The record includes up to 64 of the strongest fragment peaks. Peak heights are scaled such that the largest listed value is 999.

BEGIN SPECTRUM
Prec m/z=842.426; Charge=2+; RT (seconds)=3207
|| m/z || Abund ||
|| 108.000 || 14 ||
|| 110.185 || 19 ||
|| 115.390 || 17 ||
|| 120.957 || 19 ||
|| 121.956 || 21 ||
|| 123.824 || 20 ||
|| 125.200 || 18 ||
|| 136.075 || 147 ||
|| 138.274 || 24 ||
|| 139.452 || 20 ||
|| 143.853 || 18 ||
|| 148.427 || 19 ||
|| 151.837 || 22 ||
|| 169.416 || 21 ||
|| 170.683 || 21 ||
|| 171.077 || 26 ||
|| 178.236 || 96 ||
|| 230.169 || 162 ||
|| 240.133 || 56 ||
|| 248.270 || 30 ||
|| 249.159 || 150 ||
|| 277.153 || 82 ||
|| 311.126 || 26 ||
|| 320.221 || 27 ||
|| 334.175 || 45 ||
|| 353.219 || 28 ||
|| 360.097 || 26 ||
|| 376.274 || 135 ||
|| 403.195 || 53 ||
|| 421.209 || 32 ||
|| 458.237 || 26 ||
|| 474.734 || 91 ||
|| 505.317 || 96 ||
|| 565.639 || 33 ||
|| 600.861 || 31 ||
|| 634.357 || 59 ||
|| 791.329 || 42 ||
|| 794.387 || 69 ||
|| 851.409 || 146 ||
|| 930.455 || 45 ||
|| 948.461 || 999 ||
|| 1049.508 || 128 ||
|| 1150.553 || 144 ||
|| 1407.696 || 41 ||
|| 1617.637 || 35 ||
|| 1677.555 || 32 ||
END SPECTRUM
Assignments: 376.274: y1 | 505.317: y2 | 634.357: y3 | 794.387: y4 | 851.409: y5 | 948.461: y6 | 474.734: y6++ | 1049.508: y7 | 1150.553: y8 | 1407.696: y11 | 277.153: b2 | 334.175: b3 | 421.209: b4 | 930.455: y6-H2O | 403.195: b4-H2O | 249.159: a2 | 136.075: imm(Y) | 230.169: whole tag
ID: YLGSLTTPGC[+57.0215]EEK[+229.1629], near certain
PTMs: carbamidomethylation on C10 and a TMT 6/10/11-plex tag on K13; Calculated mass: 1682.8388 Da; Bond coverage: 11 of 12; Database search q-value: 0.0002; Measured neutral mass: 1682.837 Da; Residues the ladder does not order: Y1-L2

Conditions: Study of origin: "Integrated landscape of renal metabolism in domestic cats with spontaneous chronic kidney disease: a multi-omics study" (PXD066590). Sample source (organism): Felis catus. Experimental condition: material: kidney cortex. For digestion, trypsin was used. These spectra were measured on Orbitrap Fusion Lumos.